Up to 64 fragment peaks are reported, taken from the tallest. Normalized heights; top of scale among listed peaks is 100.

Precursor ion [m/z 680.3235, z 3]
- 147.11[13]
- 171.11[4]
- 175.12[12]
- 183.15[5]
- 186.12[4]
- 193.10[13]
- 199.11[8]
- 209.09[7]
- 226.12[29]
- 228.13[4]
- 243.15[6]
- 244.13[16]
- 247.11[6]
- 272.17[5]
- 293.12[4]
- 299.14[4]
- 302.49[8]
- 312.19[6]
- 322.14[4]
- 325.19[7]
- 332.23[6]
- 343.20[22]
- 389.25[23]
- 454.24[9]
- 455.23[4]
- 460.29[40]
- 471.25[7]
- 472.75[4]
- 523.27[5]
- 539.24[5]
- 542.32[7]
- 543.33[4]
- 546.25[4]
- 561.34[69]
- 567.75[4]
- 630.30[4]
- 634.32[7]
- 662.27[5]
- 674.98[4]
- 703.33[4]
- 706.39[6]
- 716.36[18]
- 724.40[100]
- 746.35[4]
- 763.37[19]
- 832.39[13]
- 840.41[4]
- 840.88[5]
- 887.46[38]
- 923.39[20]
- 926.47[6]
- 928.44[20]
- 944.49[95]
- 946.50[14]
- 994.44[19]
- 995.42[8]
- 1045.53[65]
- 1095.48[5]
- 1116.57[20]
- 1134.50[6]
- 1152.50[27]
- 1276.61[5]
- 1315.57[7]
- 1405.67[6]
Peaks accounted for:
* 724.40 = y7
* 944.49 = y9
* 561.34 = y6
* 1045.53 = y10
* 460.29 = y5
* 887.46 = y8
* 226.12 = b2-H2O
* 1152.50 = b10
* 389.25 = y4
* 343.20 = b3
* 923.39 = b7
* 1116.57 = y11
* 994.44 = b8
* 763.37 = b6
* 244.13 = b2
* 147.11 = y1
* 454.24 = b4-NH3
* 325.19 = b3-H2O
* 634.32 = b5
* 471.25 = b4
* 1315.57 = b11
* 926.47 = y9-H2O
* 706.39 = y7-H2O
* 332.23 = y3
* 243.15 = int. GGK
* 1134.50 = b10-H2O
* 523.27 = y10++
* 1095.48 = b9
* 1276.61 = y12
* 539.24 = b9-H2O++
* 228.13 = int. VQ
* 472.75 = y9++
* 630.30 = y12-NH3++
* 186.12 = int. GK
* 293.12 = int. YE
* 543.33 = y6-H2O
* 703.33 = y13++
* 567.75 = b10-H2O++
* 322.14 = int. TGY
Ranked matches:
1. DKVQYEC[+57.0215]ATGYYTAGGKK [very high]
Modified residues: carbamidomethylation on C7 | Formula: C89H135N23O30S | Calculated monoisotopic mass: 2037.9466 Da | Precursor error: +1.0 ppm | Share of listed intensity explained: 79% | Cleavages seen: 15 of 17 | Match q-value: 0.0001 | Observed mass: 2037.949 Da

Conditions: The sample analysed here came from Homo sapiens. Recorded for this sample: material: depleted plasma; treatment: adalimumab; clinical group: axial spondyloarthritis, responder. Proteolysis was carried out with trypsin. Spectrometer: Q Exactive HF.